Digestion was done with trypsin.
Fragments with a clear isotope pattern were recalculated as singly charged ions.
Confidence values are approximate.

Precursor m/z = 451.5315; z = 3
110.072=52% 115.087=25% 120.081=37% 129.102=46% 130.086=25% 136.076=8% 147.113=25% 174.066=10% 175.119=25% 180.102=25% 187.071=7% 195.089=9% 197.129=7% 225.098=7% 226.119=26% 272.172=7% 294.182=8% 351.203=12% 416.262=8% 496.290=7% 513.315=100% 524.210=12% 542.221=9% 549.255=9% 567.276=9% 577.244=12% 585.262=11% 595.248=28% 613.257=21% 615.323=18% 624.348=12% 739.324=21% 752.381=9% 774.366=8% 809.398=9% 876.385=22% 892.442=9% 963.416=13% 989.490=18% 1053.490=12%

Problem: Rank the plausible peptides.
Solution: LM[+15.9949]ESHGDSEGFK (99%)

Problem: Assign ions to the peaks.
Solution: y1 at 147.113; y2 at 294.182; y3 at 351.203; y5 at 567.276; y7 at 739.324; y8 at 876.385; y9 at 963.416; y1-H2O at 129.102; y1-NH3 at 130.086; b2-CH4SO at 197.129; Imm-H at 110.072; Imm-F at 120.081

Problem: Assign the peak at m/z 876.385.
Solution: The peak at m/z 876.385 comes from y8, that is, the last 8 residues (HGDSEGFK), charge 1+.

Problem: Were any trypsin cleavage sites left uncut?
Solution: Missed cleavages: none.